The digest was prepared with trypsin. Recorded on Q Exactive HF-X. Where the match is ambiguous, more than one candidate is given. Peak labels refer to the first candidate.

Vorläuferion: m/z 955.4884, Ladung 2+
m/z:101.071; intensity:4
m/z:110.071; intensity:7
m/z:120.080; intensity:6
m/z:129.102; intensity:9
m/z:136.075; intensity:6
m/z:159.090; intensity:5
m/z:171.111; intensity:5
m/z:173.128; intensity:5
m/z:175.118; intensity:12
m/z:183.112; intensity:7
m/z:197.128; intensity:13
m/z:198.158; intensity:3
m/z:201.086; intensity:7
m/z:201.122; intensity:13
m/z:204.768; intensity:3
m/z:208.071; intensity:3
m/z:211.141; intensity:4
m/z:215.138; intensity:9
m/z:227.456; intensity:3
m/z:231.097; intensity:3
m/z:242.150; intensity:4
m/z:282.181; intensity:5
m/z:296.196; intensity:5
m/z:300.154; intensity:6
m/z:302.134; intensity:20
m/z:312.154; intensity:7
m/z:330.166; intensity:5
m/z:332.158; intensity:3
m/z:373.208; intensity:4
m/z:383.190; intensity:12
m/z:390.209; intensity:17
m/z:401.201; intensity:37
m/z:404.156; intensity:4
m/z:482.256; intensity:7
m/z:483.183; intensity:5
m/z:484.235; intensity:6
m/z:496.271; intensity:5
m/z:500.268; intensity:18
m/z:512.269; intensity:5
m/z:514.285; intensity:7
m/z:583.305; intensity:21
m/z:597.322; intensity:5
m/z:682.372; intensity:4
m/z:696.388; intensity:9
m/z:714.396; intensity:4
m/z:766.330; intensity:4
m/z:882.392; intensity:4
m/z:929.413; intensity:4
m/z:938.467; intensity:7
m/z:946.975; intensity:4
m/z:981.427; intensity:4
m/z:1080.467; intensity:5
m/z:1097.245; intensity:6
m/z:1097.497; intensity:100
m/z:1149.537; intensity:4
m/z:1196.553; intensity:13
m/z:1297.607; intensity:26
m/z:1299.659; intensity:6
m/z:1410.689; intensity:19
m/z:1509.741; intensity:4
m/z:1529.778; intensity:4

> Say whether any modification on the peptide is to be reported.
No, nothing to report.

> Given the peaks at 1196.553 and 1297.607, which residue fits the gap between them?
The distance between the peaks is 101.054, which fits the residue mass of threonine (T), 101.048.

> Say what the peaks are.
Imm-Q 101.071
Imm-F 120.080
Imm-Y 136.075
int AV 171.111
a2 173.128
y1 175.118
b2-H2O 183.112
int VP 197.128
int EA 201.086
b2 201.122
int IT 215.138
int TE 231.097
int EAV 300.154
int TEA 302.134
b3-H2O 312.154
b3 330.166
int PAY 332.158
a4 373.208
b4-H2O 383.190
y3 390.209
b4 401.201
b5-H2O 482.256
b5 500.268
b7-H2O 696.388
b7 714.396
y6 766.330
y7 929.413
parent-NH3++ 946.975
y9-NH3 1080.467
y9 1097.497
y10 1196.553
y11 1297.607
y12 1410.689
y13 1509.741

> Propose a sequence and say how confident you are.
1. VTEAVITVPAYFNDSQR | very high, 99%